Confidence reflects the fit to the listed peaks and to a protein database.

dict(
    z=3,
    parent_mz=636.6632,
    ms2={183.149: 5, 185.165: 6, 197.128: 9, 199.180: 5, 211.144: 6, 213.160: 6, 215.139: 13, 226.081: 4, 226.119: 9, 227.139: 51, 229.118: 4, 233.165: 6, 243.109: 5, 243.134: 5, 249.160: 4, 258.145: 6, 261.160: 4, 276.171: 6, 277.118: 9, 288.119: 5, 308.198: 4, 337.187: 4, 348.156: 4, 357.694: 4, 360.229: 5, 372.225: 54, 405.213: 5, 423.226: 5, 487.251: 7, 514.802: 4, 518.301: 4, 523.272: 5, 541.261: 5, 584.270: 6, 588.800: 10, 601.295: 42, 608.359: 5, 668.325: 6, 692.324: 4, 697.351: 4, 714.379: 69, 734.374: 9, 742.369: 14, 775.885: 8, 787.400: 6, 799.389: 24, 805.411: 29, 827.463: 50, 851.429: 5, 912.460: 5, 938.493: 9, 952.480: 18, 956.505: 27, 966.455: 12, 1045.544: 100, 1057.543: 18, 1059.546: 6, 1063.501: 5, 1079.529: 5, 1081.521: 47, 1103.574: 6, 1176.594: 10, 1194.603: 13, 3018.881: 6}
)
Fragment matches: 372.225 -> y3 +PQK, 487.251 -> y4 +D, 601.295 -> y5 +N, 714.379 -> y6 +L, 357.694 -> y6(2+), 827.463 -> y7 +I, 956.505 -> y8 +E, 1103.574 -> y9 +F, 276.171 -> b2 +FK, 405.213 -> b3 +E, 518.301 -> b4 +I, 734.374 -> b6 +SE, 805.411 -> b7 +A, 952.480 -> b8 +F, 1081.521 -> b9 +E, 541.261 -> b9(2+), 1194.603 -> b10 +I, 258.145 -> y2-NH3, 584.270 -> y5-NH3, 697.351 -> y6-NH3, 938.493 -> y8-H2O, 787.400 -> b7-H2O, 1063.501 -> b9-H2O, 1176.594 -> b10-H2O, 588.800 -> b10-H2O(2+), 215.139 -> int. EI-CO, 226.119 -> int. PQ, 243.134 -> int. EI, 277.118 -> int. FE, 288.119 -> int. SEA, 348.156 -> int. EAF
Hits: {"FKEISEAFEILNDPQK": 0.99}
Calculated mass: 1906.9676 Da; Precursor mass error: +0.1 ppm; Matched intensity: 58%; Bonds covered: 11 of 15; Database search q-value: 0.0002; From protein: Protein SIS1 (SIS1, P25294); Residues: 45-60

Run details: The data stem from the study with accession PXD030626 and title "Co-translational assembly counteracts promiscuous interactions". Sample from Saccharomyces cerevisiae. Conditions of this sample: material: affinity pull-down eluate. The protein sample was treated with trypsin for digestion. MS/MS acquired on Orbitrap Fusion Lumos. Note that fragments of known charge are reported as if singly charged.